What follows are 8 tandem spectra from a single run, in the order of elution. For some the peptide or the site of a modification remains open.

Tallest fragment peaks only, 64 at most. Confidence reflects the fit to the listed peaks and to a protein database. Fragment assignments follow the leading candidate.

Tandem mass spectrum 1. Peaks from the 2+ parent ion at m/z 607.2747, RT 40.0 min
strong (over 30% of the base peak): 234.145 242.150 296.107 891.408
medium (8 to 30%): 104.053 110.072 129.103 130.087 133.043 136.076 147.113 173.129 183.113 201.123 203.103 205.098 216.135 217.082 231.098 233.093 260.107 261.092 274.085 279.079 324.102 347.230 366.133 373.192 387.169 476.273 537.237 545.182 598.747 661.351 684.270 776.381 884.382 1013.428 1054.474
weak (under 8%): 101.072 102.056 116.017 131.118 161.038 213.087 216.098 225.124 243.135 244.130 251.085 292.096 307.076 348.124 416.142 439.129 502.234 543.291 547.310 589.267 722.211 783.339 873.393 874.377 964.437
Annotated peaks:
147.113,y1
537.237,y5
684.270,y6
783.339,y7
884.382,y8
1013.428,y9
201.123,b2
129.103,y1-H2O
130.087,y1-NH3
183.113,b2-H2O
173.129,a2
102.056,imm E
104.053,imm M
Call: VTETVM[Oxidation]N[Deamidated]GSMK, 80% or another sequence or form, 20%

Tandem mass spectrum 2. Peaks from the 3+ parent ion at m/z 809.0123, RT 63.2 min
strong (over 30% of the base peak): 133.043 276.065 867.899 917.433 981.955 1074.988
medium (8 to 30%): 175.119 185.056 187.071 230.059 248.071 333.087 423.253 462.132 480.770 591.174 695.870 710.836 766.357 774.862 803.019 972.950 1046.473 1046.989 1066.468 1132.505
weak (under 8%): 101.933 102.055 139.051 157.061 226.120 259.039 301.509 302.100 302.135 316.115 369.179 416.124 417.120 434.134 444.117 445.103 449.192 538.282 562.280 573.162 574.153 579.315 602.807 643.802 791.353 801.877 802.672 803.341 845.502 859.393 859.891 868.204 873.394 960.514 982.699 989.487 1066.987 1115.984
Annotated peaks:
175.119,y1
845.502,y7
423.253,y7^2
960.514,y8
480.770,y8^2
538.282,y9^2
602.807,y10^2
710.836,y12^2
774.862,y13^2
867.899,y15^2
917.433,y16^2
981.955,y17^2
1046.473,y18^2
1074.988,y19^2
1132.505,y20^2
276.065,b2
333.087,b3
462.132,b4
591.174,b5
766.357,y13-NH3^2
801.877,y14-NH3^2
859.393,y15-NH3^2
972.950,y17-H2O^2
1066.468,y19-NH3^2
444.117,b4-H2O
573.162,b5-H2O
133.043,a1
248.071,a2
434.134,a4
802.672,prec-H2O^3
803.019,prec-NH3^3
187.071,internal-GE
302.100,internal-DGE
316.115,internal-GEE
102.055,imm E
859.891,y15-NH3^2 M+1
Call: C[Carbamidomethyl]DGEEVDAQSEEDDRTNSVIR with an M+1 precursor, 99%
Modifications: carbamidomethylation on C1
Matched intensity: 81%
Bond coverage: 13 of 20

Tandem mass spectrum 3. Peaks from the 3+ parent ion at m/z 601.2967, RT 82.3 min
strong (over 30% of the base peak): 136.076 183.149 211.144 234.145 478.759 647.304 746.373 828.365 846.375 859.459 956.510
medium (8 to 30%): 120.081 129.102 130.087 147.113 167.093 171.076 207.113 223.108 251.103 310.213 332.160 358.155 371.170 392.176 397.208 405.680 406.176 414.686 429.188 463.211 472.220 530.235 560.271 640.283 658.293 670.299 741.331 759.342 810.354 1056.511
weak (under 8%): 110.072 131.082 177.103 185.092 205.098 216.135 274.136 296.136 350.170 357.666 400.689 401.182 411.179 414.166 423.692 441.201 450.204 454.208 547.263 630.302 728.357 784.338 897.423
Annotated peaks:
147.113,y1
234.145,y2
397.208,y3
560.271,y4
647.304,y5
746.373,y6
859.459,y7
956.510,y8
478.759,y8^2
429.188,b3
530.235,b4
658.293,b5
759.342,b6
846.375,b7
423.692,b7^2
472.220,b8^2
1056.511,b9
129.102,y1-H2O
130.087,y1-NH3
216.135,y2-H2O
728.357,y6-H2O
411.179,b3-H2O
640.283,b5-H2O
741.331,b6-H2O
371.170,b6-H2O^2
828.365,b7-H2O
414.686,b7-H2O^2
463.211,b8-H2O^2
207.113,a2
630.302,a5
183.149,internal-PL-CO
185.092,internal-SP
211.144,internal-PL
223.108,internal-SY-CO
251.103,internal-SY
296.136,internal-H[Carbamidomethyl]T
310.213,internal-PLV
332.160,internal-VSY-H2O
350.170,internal-VSY
414.166,internal-SYY
110.072,imm H
136.076,imm Y
Call: AYH[Carbamidomethyl]TQTSPLVSYYSK, 65% or [Carbamidomethyl]-AYHTQTSPLVSYYSK, 10% or another sequence or form, 25%

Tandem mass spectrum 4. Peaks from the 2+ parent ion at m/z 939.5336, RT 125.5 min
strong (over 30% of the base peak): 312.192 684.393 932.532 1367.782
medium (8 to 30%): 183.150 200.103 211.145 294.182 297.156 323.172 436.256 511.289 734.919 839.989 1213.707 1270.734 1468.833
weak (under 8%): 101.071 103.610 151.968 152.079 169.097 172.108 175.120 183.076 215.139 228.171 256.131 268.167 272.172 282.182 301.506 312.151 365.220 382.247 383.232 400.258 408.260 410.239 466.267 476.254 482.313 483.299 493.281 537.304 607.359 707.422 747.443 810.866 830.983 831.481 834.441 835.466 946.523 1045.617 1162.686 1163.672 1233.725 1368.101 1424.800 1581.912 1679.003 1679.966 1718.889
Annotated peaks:
175.120,y1
272.172,y2
482.313,y4
707.422,y6
932.532,y9
1045.617,y10
1213.707,y12
607.359,y12^2
1270.734,y13
1367.782,y14
684.393,y14^2
1468.833,y15
734.919,y15^2
1581.912,y16
839.989,y17^2
200.103,b2
297.156,b3
410.239,b4
511.289,b5
830.983,y17-H2O^2
831.481,y17-NH3^2
183.076,b2-NH3
493.281,b5-H2O
172.108,a2
382.247,a4
169.097,internal-PA
183.150,internal-PI-CO
211.145,internal-PI
215.139,internal-IT
256.131,internal-TPG
268.167,internal-IPG
282.182,internal-PAI
294.182,internal-PIT-H2O
312.192,internal-PIT
323.172,internal-PQP
436.256,internal-PQPI
466.267,internal-PITPG
101.071,imm Q
Call: AQPITPGPAIPGAPQPIPR, 99%
Modifications: none
Matched intensity: 85%
Bond coverage: 12 of 18
Termini: one end was not made by the enzyme

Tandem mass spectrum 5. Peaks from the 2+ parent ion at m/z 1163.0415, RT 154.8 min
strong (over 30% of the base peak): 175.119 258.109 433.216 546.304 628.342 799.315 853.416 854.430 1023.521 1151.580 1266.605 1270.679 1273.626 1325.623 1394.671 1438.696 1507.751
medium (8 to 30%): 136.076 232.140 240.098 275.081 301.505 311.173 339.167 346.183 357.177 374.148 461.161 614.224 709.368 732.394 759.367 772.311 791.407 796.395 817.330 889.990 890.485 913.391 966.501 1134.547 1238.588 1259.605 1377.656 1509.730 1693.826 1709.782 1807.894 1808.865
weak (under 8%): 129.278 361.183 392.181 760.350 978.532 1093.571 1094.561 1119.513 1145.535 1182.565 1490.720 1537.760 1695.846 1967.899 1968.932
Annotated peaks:
175.119,y1
232.140,y2
346.183,y3
433.216,y4
546.304,y5
709.368,y6
796.395,y7
853.416,y8
966.501,y9
1023.521,y10
1151.580,y11
1266.605,y12
1394.671,y13
1507.751,y14
1693.826,y15
1967.899,y17
258.109,b2
357.177,b3
817.330,b6
1134.547,y11-NH3
1490.720,y14-NH3
240.098,b2-H2O
339.167,b3-H2O
614.224,b5-NH3
799.315,b6-H2O
913.391,b7-NH3
275.081,internal-C[Carbamidomethyl]N
374.148,internal-VC[Carbamidomethyl]N
461.161,internal-C[Carbamidomethyl]NW
136.076,imm Y
Call: EQVC[Carbamidomethyl]NWLQDQGLGSYISNGR with an M+1 precursor, 99%
Modifications: carbamidomethylation on C4
Matched intensity: 59%
Bond coverage: 17 of 19

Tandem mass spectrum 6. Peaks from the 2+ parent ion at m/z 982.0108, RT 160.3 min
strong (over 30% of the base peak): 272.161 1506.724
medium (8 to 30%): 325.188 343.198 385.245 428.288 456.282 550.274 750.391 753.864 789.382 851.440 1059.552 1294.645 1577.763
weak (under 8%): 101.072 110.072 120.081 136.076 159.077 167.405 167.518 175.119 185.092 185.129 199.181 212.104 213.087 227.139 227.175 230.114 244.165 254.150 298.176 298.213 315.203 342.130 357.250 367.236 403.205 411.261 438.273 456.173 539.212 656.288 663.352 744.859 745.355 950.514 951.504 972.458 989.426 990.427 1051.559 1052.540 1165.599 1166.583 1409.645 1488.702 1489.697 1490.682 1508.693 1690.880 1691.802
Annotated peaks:
175.119,y1
403.205,y3
550.274,y4
663.352,y5
750.391,y6
851.440,y7
950.514,y8
1051.559,y9
1165.599,y10
1294.645,y11
1506.724,y13
753.864,y13^2
1577.763,y14
789.382,y14^2
159.077,b2
272.161,b3
385.245,b4
456.282,b5
1488.702,y13-H2O
1489.697,y13-NH3
744.859,y13-H2O^2
745.355,y13-NH3^2
254.150,b3-H2O
367.236,b4-H2O
438.273,b5-H2O
244.165,a3
357.250,a4
428.288,a5
185.092,internal-PD-CO
185.129,internal-AI
199.181,internal-IL-CO
213.087,internal-PD
227.175,internal-IL
298.213,internal-AIL
342.130,internal-PDE
456.173,internal-PDEN
656.288,internal-PDENTV
120.081,imm F
Call: SAILAPDENTVTSIFNNR with an M+1 precursor, 90%
Modifications: none
Matched intensity: 76%
Bond coverage: 14 of 17

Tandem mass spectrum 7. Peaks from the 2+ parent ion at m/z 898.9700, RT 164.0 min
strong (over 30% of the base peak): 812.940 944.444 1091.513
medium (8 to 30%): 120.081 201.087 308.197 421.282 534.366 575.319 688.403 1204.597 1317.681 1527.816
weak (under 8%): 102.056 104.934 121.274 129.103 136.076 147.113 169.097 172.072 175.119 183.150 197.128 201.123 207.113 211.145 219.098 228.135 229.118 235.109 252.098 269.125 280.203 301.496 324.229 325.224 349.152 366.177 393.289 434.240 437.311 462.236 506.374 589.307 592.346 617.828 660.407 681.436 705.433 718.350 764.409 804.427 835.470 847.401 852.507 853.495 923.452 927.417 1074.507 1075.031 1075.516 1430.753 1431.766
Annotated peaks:
175.119,y1
589.307,y6
718.350,y7
944.444,y9
1091.513,y10
1204.597,y11
1317.681,y12
1430.753,y13
1527.816,y14
764.409,y14^2
812.940,y15^2
172.072,b2
269.125,b3
366.177,b4
592.346,b6
705.433,b7
927.417,y9-NH3
804.427,y15-NH3^2
252.098,b3-NH3
349.152,b4-NH3
462.236,b5-NH3
575.319,b6-NH3
688.403,b7-NH3
835.470,b8-NH3
183.150,internal-PL-CO
201.087,internal-EA
211.145,internal-PL
308.197,internal-PPL
324.229,internal-PLL
421.282,internal-PPLL
437.311,internal-PLLL
534.366,internal-PPLLL
681.436,internal-PPLLLF
102.056,imm E
120.081,imm F
1431.766,y13 M+1
Call: GNPPLLLFPEEAATNGR with an M+1 precursor, 98%
Modifications: none
Matched intensity: 85%
Bond coverage: 10 of 16

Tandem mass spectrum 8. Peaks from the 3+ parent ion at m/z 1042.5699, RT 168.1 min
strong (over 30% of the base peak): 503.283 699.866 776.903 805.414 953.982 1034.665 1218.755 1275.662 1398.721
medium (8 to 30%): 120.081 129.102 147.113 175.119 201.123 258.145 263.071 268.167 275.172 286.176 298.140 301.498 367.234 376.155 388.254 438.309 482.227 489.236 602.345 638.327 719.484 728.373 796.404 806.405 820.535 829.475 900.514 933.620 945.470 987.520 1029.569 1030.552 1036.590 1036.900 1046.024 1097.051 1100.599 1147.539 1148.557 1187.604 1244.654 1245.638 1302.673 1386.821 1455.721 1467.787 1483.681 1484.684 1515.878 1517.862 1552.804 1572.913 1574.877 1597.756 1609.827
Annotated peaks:
147.113,y1
275.172,y2
388.254,y3
503.283,y4
602.345,y5
829.475,y7
900.514,y8
1029.569,y9
1100.599,y10
1244.654,y12
1398.721,y14
699.866,y14^2
1455.721,y15
728.373,y15^2
1552.804,y16
776.903,y16^2
1609.827,y17
805.414,y17^2
953.982,y20^2
1046.024,y22^2
438.309,b4
719.484,b7
820.535,b8
933.620,b9
1034.665,b10
1218.755,b12
1386.821,b14
1515.878,b15
1572.913,b16
129.102,y1-H2O
258.145,y2-NH3
796.404,y17-H2O^2
945.470,y20-NH3^2
268.167,internal-ALT-H2O
286.176,internal-ALT
298.140,internal-PAE
482.227,internal-PSPAE
Call: KPVLPALTITPSPAEGPGPGGSAEANLVDLQK with an M+1 precursor, 99%
Modifications: none
Matched intensity: 69%
Bond coverage: 21 of 31

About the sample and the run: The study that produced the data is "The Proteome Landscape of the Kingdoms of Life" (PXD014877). A survey of the proteomes of about 100 taxonomically diverse organisms from all kingdoms of life (bacteria, archaea, protists, fungi, plants, animals), measured with one standardized workflow using a microstructured chromatography column. Eukaryotic digests were split into 8 high-pH reversed-phase fractions, while prokaryotes were measured as single runs. The data are used to compare proteome composition across species and to train peptide property prediction. Sample conditions: organism: Gallus gallus; fraction: high-pH fraction 7. The digestion used trypsin. Acquisition: HCD on Q Exactive.